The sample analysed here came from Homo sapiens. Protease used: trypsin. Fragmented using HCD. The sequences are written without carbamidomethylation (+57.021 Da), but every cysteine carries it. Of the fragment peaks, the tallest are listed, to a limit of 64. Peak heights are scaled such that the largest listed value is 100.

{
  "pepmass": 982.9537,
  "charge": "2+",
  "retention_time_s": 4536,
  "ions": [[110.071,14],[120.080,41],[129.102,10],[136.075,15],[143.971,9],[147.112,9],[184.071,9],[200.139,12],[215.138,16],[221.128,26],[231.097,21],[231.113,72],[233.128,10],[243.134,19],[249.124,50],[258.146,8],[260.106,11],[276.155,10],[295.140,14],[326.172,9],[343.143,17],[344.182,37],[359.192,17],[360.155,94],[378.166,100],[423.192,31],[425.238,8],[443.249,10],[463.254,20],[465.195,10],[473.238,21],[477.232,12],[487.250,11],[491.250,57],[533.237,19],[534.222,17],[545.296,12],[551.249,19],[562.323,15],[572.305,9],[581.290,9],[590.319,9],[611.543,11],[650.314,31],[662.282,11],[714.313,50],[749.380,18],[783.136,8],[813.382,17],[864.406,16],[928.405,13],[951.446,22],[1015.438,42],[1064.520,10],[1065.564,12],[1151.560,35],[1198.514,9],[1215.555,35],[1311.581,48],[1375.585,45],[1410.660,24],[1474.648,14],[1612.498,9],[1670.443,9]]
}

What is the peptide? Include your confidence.
FTELVCSLSDVYQM[Oxidation]EK (0.99)

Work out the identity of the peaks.
imm(F) 120.080, y1-H2O 129.102, imm(Y) 136.075, y1 147.112, int. EL-CO 215.138, a2 221.128, int. TE 231.097, b2-H2O 231.113, int. EL 243.134, b2 249.124, y2-H2O 258.146, int. VC 260.106, y2 276.155, int. TEL-H2O 326.172, int. TEL 344.182, y3-CH4SO 359.192, b3-H2O 360.155, b3 378.166, y3 423.192, int. TELV 443.249, a4 463.254, int. SDVY 465.195, b4-H2O 473.238, y4-CH4SO 487.250, b4 491.250, y4-H2O 533.237, y4-NH3 534.222, y4 551.249, a5 562.323, b5-H2O 572.305, b5 590.319, y5-CH4SO 650.314, y5 714.313, y6-CH4SO 749.380, y6 813.382, y7-CH4SO 864.406, y7 928.405, y8-CH4SO 951.446, y8 1015.438, y9-CH4SO 1064.520, y10-CH4SO 1151.560, y10 1215.555, y11-CH4SO 1311.581, y11 1375.585, y12-CH4SO 1410.660, y12 1474.648